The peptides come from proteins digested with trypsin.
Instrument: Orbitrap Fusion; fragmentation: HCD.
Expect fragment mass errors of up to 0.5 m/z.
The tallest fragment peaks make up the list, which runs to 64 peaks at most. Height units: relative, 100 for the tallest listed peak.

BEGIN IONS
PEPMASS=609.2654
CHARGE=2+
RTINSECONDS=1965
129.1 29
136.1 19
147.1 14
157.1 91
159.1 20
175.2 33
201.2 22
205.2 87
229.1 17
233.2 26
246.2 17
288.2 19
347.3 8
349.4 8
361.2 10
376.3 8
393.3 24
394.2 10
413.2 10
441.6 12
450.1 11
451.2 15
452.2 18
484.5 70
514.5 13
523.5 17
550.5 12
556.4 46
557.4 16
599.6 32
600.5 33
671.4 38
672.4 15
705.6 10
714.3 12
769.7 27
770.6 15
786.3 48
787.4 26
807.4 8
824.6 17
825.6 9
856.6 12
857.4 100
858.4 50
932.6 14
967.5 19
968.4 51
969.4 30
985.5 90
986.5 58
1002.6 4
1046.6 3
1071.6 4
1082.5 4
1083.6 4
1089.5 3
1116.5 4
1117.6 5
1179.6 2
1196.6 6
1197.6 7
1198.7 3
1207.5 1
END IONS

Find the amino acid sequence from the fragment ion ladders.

The precursor at m/z 609.2654 with charge 2+ has a neutral mass of 1216.516 Da.

y ladder (C-terminus first), start = water + proton (19.018):
y1 175.2: +156.2 = R
y2 246.2: +71.0 = A
y3 393.3: +147.1 = F
y4 556.4: +163.1 = Y
y5 671.4: +115.0 = D
y6 786.3: +114.9 = D
y7 857.4: +71.1 = A
y8 985.5: +128.1 = K/Q
y9 1116.5: +131.0 = M
MH+ - last y ion: 101.0 = T

For the b series, read from the N-terminus and start from a proton (1.007):
b2 233.2: +232.2 = possibly C + E, or M + T
b3 361.2: +128.0 = K/Q

The sequence assigned to this spectrum is TMQADDYFAR, and its computed mass is 1216.518 Da. The masses do not tell K from Q, so that choice is not read from the ladders.

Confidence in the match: 99%
Peaks accounted for: 136.1: Imm-Y, 157.1: y1-H2O, 175.2: y1, 205.2: a2, 229.1: y2-NH3, 233.2: b2, 246.2: y2, 361.2: b3, 376.3: y3-NH3, 393.3: y3, 556.4: y4, 557.4: y4 13C, 600.5: precursor-H2O^2, 671.4: y5, 672.4: y5 13C, 786.3: y6, 787.4: y6 13C, 807.4: b7-H2O, 857.4: y7, 858.4: y7 13C, 967.5: y8-H2O, 968.4: y8-NH3, 969.4: y8-NH3 13C, 985.5: y8, 986.5: y8 13C, 1116.5: y9